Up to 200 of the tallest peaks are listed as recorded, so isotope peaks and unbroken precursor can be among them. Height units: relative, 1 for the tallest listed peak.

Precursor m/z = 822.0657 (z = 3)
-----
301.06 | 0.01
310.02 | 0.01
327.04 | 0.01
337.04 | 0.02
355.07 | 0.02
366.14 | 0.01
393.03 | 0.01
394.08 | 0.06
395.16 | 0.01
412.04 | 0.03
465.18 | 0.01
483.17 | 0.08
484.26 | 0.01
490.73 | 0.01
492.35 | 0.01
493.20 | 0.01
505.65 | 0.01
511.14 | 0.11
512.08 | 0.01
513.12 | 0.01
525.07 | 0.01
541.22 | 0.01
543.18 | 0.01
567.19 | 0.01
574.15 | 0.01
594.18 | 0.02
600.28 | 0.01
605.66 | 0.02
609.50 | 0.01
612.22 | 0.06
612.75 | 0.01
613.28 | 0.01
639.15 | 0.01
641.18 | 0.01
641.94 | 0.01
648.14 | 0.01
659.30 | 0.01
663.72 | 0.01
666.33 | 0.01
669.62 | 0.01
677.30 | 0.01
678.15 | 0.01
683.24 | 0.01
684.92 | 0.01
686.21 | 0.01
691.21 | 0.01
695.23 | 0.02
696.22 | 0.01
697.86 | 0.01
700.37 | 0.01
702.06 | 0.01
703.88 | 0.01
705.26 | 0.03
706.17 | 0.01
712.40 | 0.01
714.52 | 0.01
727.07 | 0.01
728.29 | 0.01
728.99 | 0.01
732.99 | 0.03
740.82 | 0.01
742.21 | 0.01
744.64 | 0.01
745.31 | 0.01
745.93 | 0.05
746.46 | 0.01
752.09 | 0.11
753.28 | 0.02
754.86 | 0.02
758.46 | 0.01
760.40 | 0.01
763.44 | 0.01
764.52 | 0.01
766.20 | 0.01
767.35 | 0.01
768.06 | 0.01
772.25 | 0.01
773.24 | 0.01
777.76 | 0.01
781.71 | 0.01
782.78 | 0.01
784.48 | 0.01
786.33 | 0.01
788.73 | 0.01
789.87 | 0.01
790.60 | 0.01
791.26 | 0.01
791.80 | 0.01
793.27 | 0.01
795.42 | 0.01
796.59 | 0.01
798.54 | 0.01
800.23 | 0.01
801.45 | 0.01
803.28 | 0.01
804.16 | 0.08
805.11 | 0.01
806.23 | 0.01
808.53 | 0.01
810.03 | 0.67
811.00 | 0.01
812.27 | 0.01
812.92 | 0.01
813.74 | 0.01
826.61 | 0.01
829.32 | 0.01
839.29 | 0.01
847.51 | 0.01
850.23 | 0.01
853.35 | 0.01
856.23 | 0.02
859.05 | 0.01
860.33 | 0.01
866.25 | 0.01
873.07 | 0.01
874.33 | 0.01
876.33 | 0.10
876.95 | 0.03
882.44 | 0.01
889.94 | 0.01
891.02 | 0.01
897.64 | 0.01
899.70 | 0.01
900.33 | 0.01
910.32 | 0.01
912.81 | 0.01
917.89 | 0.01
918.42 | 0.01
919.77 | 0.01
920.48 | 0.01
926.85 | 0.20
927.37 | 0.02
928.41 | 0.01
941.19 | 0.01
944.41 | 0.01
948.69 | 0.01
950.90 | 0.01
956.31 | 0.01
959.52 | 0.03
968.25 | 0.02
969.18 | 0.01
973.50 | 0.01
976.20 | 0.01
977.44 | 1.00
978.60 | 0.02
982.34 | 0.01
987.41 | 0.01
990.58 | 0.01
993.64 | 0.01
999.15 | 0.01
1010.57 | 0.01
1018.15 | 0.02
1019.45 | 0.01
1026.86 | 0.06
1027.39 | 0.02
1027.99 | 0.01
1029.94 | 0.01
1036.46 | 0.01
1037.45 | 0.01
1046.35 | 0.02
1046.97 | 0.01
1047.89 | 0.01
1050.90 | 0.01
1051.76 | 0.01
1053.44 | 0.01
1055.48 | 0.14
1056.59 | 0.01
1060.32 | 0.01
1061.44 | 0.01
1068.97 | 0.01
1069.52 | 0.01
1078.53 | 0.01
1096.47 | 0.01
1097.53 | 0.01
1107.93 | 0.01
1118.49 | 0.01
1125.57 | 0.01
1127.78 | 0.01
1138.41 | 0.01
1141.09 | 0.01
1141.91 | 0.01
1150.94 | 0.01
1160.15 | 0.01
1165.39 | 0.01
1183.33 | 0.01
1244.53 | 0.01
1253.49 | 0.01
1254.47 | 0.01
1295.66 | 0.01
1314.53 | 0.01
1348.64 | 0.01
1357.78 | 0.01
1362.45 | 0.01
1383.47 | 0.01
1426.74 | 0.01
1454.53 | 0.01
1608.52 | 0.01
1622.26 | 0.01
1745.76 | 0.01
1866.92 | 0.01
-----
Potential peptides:
1. [Gln->pyro-Glu]-QVGSGVTTDQVQAEAKESGPTTYK, 0.99
Modifications: cyclisation to pyroglutamate on the N-terminus
Chemical formula: C104H166N28O41
Precursor error: -0.5 ppm
Matched intensity: 65%
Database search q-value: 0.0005
Observed mass: 2463.175 Da
Residues the ladder does not order: Q1-V2, S4-G5, D9-Q10, Q12-A13, E14-E17, S18-K24
Ions assigned:
ion	m/z
y11++	605.66
y13++	705.26
y14++	754.86
y16++	876.33
y17++	926.85
y18++	977.44
y19++	1026.86
y21+++	732.99
y22+++	752.09
b5	412.04
b6	511.14
b7	612.22
b17++	856.23
y15-H2O++	810.03
b4-H2O	337.04
b8-H2O	695.23
a6	483.17
b11 or y20++	1055.48
b6 13C	512.08
b8-H2O 13C	696.22

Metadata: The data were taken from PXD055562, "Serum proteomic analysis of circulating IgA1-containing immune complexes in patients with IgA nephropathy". The sample was obtained from Homo sapiens. Peptides were produced with trypsin as the protease. MS used: LTQ Orbitrap Velos. Fragment tolerance: 0.5 m/z.